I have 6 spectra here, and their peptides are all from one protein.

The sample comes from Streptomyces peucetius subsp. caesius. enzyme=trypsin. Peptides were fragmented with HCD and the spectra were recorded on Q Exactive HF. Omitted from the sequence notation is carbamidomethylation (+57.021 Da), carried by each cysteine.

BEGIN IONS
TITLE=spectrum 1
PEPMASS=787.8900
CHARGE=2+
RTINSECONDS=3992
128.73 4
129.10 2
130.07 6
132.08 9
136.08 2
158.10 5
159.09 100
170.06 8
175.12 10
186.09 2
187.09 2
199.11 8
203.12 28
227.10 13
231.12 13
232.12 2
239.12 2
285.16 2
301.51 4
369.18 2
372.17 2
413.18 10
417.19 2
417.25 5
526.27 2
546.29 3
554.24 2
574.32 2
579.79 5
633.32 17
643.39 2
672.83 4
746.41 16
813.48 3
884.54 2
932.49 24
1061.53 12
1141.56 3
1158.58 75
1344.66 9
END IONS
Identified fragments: 175.12 y(1) +R; 417.25 y(3) +LE; 546.29 y(4) +E; 633.32 y(5) +S; 746.41 y(6) +L; 932.49 y(7) +W; 1061.53 y(8) +E; 1158.58 y(9) +P; 579.79 y(9) 2+; 1344.66 y(10) +W; 672.83 y(10) 2+; 231.12 b(2) +MV; 417.19 b(3) +W; 1141.56 y(9)-NH3; 203.12 a(2); 199.11 internal-PE-CO; 227.10 internal-PE; 413.18 internal-WPE; 526.27 internal-PEWL; 159.09 immonium W
Match: MVWPEWLSELER
Certainty: almost certain
Close rivals: -

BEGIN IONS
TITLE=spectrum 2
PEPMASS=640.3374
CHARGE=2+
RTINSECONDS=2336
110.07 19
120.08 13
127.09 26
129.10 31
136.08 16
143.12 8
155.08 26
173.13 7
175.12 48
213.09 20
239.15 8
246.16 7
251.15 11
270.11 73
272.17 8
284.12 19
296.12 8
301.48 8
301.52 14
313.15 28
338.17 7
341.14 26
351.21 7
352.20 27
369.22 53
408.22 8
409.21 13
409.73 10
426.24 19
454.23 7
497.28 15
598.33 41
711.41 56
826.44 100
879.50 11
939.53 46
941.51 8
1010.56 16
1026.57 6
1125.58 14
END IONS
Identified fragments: 175.12 y(1) +R; 272.17 y(2) +P; 369.22 y(3) +P; 497.28 y(4) +Q; 598.33 y(5) +T; 711.41 y(6) +L; 826.44 y(7) +D; 939.53 y(8) +L; 1010.56 y(9) +A; 1125.58 y(10) +D; 155.08 b(2) +GP; 270.11 b(3) +D; 341.14 b(4) +A; 454.23 b(5) +L; 351.21 y(3)-H2O; 352.20 y(3)-NH3; 127.09 a(2); 313.15 a(4); 426.24 a(5); 213.09 internal-PD; 284.12 internal-PDA
Match: GPDALDLTQPPR
Certainty: almost certain
Close rivals: -

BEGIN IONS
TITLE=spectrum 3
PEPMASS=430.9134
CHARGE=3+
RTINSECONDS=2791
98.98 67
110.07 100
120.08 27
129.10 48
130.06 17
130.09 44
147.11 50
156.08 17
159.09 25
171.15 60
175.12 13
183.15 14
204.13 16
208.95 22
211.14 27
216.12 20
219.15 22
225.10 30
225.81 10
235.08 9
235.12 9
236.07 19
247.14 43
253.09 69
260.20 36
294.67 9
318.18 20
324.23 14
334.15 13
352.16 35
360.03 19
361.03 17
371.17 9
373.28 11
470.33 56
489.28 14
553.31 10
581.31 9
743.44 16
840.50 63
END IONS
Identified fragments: 147.11 y(1) +K; 260.20 y(2) +L; 373.28 y(3) +L; 470.33 y(4) +P; 743.44 y(6) +SW; 840.50 y(7) +P; 489.28 y(8) 2+ +H; 129.10 y(1)-H2O; 130.09 y(1)-NH3; 171.15 a(2); 183.15 internal-PL-CO; 211.14 internal-PL; 225.10 internal-DH-CO; 235.12 internal-HP; 253.09 internal-DH; 324.23 internal-PLL; 352.16 internal-VDH; 371.17 internal-PSW; 581.31 internal-PSWPL; 110.07 immonium H; 159.09 immonium W
Match: VVDHPSWPLLK
Certainty: almost certain
Close rivals: -

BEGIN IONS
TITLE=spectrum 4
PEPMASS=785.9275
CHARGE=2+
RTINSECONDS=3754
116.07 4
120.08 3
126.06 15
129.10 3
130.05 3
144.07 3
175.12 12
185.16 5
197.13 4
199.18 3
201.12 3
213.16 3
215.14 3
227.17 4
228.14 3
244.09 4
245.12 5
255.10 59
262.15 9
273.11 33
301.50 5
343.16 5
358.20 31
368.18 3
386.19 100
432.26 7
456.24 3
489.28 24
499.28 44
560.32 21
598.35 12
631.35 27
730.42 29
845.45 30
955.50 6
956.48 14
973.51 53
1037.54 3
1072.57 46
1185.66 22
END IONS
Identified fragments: 175.12 y(1) +R; 262.15 y(2) +S; 432.26 y(4) +GI; 489.28 y(5) +G; 560.32 y(6) +A; 631.35 y(7) +A; 730.42 y(8) +V; 845.45 y(9) +D; 973.51 y(10) +Q; 1072.57 y(11) +V; 1185.66 y(12) +L; 144.07 b(1) +[+42.0106]-T; 273.11 b(2) +E; 386.19 b(3) +I; 499.28 b(4) +L; 598.35 b(5) +V; 245.12 y(2)-NH3; 955.50 y(10)-H2O; 956.48 y(10)-NH3; 255.10 b(2)-H2O; 368.18 b(3)-H2O; 116.07 a(1); 358.20 a(3); 185.16 internal-LV-CO; 199.18 internal-IL-CO; 201.12 internal-IS; 213.16 internal-LV; 227.17 internal-IL; 228.14 internal-VQ; 244.09 internal-QD; 343.16 internal-VQD; 456.24 internal-LVQD
Match: [+42.0106]-TEILVQDVAAGGISR
Certainty: almost certain
Close rivals: -

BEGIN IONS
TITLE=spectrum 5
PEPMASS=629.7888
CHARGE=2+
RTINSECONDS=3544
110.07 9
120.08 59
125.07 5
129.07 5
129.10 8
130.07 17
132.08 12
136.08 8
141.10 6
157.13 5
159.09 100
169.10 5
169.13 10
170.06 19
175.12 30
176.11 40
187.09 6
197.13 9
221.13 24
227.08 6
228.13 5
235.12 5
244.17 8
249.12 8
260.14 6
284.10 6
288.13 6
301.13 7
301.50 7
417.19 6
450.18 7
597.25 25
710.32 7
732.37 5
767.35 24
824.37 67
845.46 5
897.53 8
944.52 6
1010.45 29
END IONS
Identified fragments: 175.12 y(1) +R; 450.18 y(3) +CD; 597.25 y(4) +F; 710.32 y(5) +I; 767.35 y(6) +G; 824.37 y(7) +G; 1010.45 y(8) +W; 249.12 b(2) +FT; 417.19 b(3)-H2O; 221.13 a(2); 228.13 internal-GGI; 260.14 internal-TW-CO; 288.13 internal-TW; 301.13 internal-WGG; 120.08 immonium F; 159.09 immonium W
Match: FTWGGIFCDR
Certainty: almost certain
Close rivals: -

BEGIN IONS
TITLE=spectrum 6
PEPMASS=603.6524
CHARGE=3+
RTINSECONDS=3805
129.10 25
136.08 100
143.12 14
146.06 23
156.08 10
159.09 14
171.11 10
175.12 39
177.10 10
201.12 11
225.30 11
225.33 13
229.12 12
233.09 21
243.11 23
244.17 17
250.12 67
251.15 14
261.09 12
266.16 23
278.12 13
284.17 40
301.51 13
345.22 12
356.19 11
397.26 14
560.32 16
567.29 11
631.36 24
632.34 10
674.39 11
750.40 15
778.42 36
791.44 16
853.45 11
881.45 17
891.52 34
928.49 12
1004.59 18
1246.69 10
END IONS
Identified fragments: 284.17 y(2) +HK; 397.26 y(3) +L; 560.32 y(4) +Y; 631.36 y(5) +A; 778.42 y(6) +F; 891.52 y(7) +L; 1004.59 y(8) +L; 1246.69 y(11) +GGQ; 278.12 b(2) +NY; 129.10 y(1)-H2O; 266.16 y(2)-H2O; 261.09 b(2)-NH3; 250.12 a(2); 143.12 internal-GL-CO; 171.11 internal-GL; 243.11 internal-GGQ; 251.15 internal-LH; 356.19 internal-LGGQ; 136.08 immonium Y
Match: NYDGLGGQLLFAYLHK
Certainty: almost certain
Close rivals: -

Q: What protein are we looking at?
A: DUF6421 family protein (OGH68_04270, A0ABY6I411).

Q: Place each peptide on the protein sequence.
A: TEILVQDVAAGGISR (2-16), VVDHPSWPLLK (20-30), MVWPEWLSELER (147-158), FTWGGIFCDR (199-208), NYDGLGGQLLFAYLHK (328-343), GPDALDLTQPPR (410-421).

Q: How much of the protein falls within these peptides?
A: Together they cover 76 out of 465 residues (16%).